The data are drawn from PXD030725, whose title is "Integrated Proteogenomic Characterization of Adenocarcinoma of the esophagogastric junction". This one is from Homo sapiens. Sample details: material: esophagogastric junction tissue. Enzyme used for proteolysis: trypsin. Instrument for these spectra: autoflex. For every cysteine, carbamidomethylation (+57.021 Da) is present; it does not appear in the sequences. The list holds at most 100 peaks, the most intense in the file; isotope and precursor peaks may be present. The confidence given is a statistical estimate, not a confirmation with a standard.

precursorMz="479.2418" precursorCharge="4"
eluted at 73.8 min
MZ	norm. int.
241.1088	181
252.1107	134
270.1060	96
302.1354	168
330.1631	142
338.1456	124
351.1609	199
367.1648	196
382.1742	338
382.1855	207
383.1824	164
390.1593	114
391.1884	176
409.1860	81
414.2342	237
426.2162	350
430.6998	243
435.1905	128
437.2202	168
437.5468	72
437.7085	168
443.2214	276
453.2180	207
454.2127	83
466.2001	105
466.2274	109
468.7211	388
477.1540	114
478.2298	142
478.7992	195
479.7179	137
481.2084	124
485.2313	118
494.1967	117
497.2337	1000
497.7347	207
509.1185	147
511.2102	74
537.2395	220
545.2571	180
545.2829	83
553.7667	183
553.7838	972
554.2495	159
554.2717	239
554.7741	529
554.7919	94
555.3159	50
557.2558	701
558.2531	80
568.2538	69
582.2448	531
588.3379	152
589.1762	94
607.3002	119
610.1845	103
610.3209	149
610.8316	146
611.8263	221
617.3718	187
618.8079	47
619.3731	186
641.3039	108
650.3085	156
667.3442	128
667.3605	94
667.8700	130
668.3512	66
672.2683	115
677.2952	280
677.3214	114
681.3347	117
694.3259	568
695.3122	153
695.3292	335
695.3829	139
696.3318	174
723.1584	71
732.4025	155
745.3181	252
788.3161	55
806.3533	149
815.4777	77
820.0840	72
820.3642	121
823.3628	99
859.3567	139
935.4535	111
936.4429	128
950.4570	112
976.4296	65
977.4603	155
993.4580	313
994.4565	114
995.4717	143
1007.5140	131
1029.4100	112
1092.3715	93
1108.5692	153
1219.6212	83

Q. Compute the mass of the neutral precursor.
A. Applying (m/z − 1.00728) × 4 yields 1912.938 Da.

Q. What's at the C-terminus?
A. It is arginine (R).

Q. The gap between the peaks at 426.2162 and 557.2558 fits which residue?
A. The interval measures 131.0396 and matches methionine (M), residue mass 131.0405.

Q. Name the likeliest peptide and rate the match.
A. FYAAEIILGLEHMHNR
Confidence: 0.99

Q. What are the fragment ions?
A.
426.2162 y3+
557.2558 y4+
694.3259 y5+
823.3628 y6+
936.4429 y7+
468.7211 y7++
993.4580 y8+
497.2337 y8++
553.7838 y9++
1219.6212 y10+
610.3209 y10++
382.1742 b3+
453.2180 b4+
582.2448 b5+
409.1860 y3-NH3+
677.2952 y5-NH3+
976.4296 y8-NH3+
545.2571 y9-NH3++
677.3214 b6-H2O+
497.7347 y8++ 13C
695.3292 y5+ 13C
696.3318 y5+ 13C2
994.4565 y8+ 13C